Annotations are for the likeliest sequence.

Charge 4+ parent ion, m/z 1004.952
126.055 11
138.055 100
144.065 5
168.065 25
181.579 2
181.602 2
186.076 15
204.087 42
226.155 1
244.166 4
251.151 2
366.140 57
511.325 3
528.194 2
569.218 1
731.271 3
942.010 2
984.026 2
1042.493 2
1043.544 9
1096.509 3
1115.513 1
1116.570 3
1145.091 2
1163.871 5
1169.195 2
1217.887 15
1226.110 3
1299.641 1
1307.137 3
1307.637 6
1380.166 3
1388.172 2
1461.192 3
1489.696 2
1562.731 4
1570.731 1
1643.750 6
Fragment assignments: -
Top candidate: no confident match
Measured neutral mass: 4015.779 Da

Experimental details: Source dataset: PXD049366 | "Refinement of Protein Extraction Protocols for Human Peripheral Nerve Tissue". Origin (species): Homo sapiens. The sample: material: sural nerve tissue, fresh frozen; extract: RIPA buffer then 8 M urea, Bullet Blender; dose: 4700 µg tissue. Peptides were generated by digestion with trypsin. The instrument was Orbitrap Eclipse, and the fragmentation method was HCD.